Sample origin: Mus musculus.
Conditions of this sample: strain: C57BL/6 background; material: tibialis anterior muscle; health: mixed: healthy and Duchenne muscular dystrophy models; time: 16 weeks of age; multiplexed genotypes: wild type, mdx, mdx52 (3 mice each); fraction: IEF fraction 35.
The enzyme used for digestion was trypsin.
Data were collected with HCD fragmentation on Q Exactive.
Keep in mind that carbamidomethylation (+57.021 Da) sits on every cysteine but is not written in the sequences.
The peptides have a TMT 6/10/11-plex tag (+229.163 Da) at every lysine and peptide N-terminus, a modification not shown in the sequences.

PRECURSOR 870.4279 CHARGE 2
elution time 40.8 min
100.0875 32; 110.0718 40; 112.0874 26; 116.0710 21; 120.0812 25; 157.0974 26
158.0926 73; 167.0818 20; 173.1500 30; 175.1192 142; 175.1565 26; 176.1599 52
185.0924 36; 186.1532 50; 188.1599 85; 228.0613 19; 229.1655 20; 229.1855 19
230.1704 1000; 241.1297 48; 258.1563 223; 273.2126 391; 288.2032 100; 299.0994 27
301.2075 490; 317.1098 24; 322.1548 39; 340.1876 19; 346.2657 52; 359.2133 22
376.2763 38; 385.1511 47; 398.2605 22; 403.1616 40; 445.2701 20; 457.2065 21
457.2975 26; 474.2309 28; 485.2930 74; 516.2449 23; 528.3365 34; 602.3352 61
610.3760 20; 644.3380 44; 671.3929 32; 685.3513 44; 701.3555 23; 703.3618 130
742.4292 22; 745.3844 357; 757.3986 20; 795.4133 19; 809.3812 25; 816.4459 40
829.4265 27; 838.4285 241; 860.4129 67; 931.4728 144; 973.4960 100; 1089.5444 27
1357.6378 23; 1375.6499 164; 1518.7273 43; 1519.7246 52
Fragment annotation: 175.1192: y1+ +R, 322.1548: y2+ +M[+15.9949], 809.3812: y7+, 301.2075: b1+ +A, 398.2605: b2+ +P, 485.2930: b3+ +S, 703.3618: b4+ +W[+31.9898], 816.4459: b5+ +I, 931.4728: b6+ +D, 1089.5444: b8+ +TG, 158.0926: y1-NH3+, 258.1563: y2-CH4SO+, 474.2309: y4-CH4SO+, 644.3380: y6-CH4SO+, 745.3844: y7-CH4SO+, 860.4129: y8-CH4SO+, 973.4960: y9-CH4SO+, 1375.6499: y12-CH4SO+, 685.3513: b4-H2O+, 273.2126: a1+, 457.2975: a3+, 838.4285: precursor-CH4SO++, 385.1511: PSW[+31.9898]-H2O internal, 403.1616: PSW[+31.9898] internal, 516.2449: PSW[+31.9898]I internal, 112.0874: R-NH3 immonium, 230.1704: intact tag
Rank 1: APSW[+31.9898]IDTGLSEM[+15.9949]R
Confidence: high
Explained intensity: 76%
Bonds covered: 9 of 12
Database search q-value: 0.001
Organism: Mus musculus
Observed mass: 1738.841 Da
Stretches of unproven order: T7-G8, L9-E11